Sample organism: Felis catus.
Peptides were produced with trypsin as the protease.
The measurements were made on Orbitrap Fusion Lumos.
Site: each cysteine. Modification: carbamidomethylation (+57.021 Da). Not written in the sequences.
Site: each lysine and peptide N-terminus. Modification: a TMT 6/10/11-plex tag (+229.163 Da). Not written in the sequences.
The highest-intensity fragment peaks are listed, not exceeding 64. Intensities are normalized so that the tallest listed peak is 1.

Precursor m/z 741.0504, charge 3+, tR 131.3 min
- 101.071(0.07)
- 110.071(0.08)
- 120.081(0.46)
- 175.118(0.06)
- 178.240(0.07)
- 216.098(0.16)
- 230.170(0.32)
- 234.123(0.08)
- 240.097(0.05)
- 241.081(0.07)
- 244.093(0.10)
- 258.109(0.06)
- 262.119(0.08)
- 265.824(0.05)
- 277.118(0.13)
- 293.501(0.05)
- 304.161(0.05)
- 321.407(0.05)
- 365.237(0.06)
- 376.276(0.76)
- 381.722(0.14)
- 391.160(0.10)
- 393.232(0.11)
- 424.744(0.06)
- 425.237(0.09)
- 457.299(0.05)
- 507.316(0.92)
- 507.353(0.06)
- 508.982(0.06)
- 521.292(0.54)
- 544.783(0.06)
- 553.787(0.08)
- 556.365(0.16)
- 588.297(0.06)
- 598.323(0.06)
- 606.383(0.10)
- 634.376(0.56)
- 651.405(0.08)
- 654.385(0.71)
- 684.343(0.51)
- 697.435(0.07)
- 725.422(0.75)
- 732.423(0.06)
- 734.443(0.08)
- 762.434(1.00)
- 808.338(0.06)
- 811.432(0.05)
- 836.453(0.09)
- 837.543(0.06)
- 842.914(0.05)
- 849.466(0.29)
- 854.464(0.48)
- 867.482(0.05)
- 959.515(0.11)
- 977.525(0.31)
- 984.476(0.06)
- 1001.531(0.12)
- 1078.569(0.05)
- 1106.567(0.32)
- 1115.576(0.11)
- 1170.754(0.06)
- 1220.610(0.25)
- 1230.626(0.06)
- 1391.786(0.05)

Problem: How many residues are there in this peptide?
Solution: 14 amino acid residues.

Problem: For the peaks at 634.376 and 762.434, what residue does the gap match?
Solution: A residue mass of 128.059, that of glutamine (Q), matches the observed gap of 128.058.

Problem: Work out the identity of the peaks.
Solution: 376.276 -> y1 +K; 507.316 -> y2 +M; 654.385 -> y3 +F; 725.422 -> y4 +A; 854.464 -> y5 +E; 1001.531 -> y6 +F; 1115.576 -> y7 +N; 393.232 -> b1 +Y; 521.292 -> b2 +Q; 634.376 -> b3 +L; 762.434 -> b4 +Q; 849.466 -> b5 +S; 977.525 -> b6 +Q; 1106.567 -> b7 +E; 1220.610 -> b8 +N; 836.453 -> y5-18; 959.515 -> b6-18; 365.237 -> a1; 606.383 -> a3; 734.443 -> a4; 1078.569 -> a7; 216.098 -> internal-QS; 234.123 -> internal-NF-28; 240.097 -> internal-QE-18; 244.093 -> internal-EN; 258.109 -> internal-QE; 262.119 -> internal-NF; 277.118 -> internal-FE; 391.160 -> internal-ENF; 101.071 -> immonium Q; 120.081 -> immonium F; 230.170 -> whole tag

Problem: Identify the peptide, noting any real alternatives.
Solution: YQLQSQENFEAFMK, almost certain, 99%

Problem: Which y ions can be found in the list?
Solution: y1, y2, y3, y4, y5, y6 and y7.

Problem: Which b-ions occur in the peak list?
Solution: b1, b2, b3, b4, b5, b6, b7 and b8.

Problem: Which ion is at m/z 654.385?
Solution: It is y3 at m/z 654.385: the last 3 residues (FMK), charge 1+.